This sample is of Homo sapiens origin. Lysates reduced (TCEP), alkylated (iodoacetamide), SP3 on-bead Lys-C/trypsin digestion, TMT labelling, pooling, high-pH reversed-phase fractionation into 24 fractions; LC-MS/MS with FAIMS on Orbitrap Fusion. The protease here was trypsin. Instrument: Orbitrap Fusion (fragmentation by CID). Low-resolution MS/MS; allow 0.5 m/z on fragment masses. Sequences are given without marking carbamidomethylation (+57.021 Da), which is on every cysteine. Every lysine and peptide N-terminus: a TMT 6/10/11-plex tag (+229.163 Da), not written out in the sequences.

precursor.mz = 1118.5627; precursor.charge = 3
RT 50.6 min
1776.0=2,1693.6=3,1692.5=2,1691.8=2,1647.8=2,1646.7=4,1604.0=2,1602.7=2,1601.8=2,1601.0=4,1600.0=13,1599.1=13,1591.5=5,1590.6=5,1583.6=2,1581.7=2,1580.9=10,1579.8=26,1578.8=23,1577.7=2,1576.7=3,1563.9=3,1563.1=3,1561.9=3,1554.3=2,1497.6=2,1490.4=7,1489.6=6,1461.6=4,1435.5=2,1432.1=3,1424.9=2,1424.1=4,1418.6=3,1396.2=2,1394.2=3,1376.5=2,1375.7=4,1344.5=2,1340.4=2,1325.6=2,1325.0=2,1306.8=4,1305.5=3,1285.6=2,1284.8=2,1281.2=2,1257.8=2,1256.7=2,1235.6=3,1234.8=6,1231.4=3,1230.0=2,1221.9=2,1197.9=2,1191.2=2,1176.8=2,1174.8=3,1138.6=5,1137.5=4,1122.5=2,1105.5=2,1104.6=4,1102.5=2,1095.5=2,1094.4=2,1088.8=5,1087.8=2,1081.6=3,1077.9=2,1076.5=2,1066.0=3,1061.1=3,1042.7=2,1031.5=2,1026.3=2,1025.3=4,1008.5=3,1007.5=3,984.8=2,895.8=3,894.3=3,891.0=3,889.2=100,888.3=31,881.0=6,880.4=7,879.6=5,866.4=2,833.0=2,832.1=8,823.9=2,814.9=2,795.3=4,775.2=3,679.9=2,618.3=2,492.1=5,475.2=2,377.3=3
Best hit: FGGCGSVLNIASADLPNTGRPFQCIPGYR
Conf.: good, 90%
Also possible: none found
Mods: only the fixed ones | Molecular formula: C144[13C]4H230N41[15N]O43S2 | Monoisotopic mass: 3352.6648 Da | Precursor mass error: +0.4 ppm | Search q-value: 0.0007 | Protein match: tRNA-specific adenosine deaminase 2 (ADAT2, Q7Z6V5) | Organism: Homo sapiens | Residues the ladder does not order: G2-S6, N9-I10, A11-D14, P16-R20, P21-I25, P26-R29
Fragment matches: 377.3 = b(1), 475.2 = y(4)-NH3, 492.1 = y(4), 795.3 = b(6), 832.1 = y(14)++, 888.3 = y(15)++, 894.3 = b(7), 1007.5 = b(8), 1137.5 = y(9), 1234.8 = b(10), 1235.6 = b(10) isotope, 1578.8 = b(14), 1579.8 = b(14) isotope, 1691.8 = b(15), 1776.0 = y(15)